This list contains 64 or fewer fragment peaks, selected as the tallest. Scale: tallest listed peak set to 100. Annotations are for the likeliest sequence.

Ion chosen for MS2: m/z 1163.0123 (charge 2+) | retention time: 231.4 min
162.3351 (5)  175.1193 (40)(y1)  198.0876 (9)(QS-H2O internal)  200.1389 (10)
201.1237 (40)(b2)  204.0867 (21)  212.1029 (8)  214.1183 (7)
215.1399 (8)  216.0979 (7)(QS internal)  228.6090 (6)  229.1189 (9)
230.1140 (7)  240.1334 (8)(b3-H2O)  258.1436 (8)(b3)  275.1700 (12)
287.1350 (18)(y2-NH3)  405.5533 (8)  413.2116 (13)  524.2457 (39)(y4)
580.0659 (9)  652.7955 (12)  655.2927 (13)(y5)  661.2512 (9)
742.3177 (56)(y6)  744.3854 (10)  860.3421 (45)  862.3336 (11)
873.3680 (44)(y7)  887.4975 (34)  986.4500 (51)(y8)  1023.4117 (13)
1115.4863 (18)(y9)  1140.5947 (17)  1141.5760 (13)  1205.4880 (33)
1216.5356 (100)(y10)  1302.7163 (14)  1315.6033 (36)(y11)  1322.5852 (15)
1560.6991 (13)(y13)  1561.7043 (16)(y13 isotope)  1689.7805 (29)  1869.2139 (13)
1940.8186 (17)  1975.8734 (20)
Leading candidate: VTGQSYENMVTEIMSMGYER (0.99)
Mods: none | Molecular formula: C97H153N25O35S3 | Monoisotopic mass: 2324.0123 Da | Mass error: -1.0 ppm | Matched intensity: 55% | Bonds covered: 12 of 19 | Protein: UV excision repair protein RAD23 homolog B (RAD23B, P54727) | Position in protein: 185-204 | Neutral mass: 2324.010 Da

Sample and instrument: Taxonomy: Homo sapiens. Fragmentation: HCD.